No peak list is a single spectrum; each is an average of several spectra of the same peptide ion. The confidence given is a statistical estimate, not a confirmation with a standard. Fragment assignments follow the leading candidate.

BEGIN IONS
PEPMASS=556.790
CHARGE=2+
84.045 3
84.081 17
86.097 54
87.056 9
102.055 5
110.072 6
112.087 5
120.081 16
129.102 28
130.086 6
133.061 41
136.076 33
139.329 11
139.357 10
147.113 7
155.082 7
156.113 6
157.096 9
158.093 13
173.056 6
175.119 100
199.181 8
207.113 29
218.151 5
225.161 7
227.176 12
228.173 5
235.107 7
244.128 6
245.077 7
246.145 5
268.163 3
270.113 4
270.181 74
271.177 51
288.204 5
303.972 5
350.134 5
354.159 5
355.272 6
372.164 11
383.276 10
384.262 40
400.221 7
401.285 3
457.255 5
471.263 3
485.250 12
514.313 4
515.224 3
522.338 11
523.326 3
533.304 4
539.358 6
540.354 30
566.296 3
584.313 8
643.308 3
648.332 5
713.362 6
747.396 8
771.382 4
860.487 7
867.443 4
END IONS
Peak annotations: {"84.05": "imm. E-H2O", "86.10": "imm. L/I", "87.06": "imm. N", "102.06": "imm. E", "110.07": "imm. H", "120.08": "imm. F", "133.06": "y(1)+", "207.11": "a(2)+", "235.11": "b(2)+", "246.15": "y(2)+", "268.16": "PGL internal", "354.16": "b(3)-H2O+", "372.16": "b(3)+", "400.22": "y(4)+", "457.26": "a(4)+", "485.25": "b(4)+", "566.30": "b(5)-H2O+", "584.31": "b(5)+", "713.36": "b(6)+", "867.44": "b(8)+"}
Potential peptides:
#1 FSHLVEPGLN | 0.99
Mods: none
Chemical formula: C51H77N13O15
Share of listed intensity explained: 29%
From protein: Modulator of FtsH protease HflK (hflK, P0ABC7)
Organism: Escherichia coli
Order taken from the database: F1-S2, P7-G8

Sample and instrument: Species of origin: Escherichia coli. How were the ions fragmented? By HCD.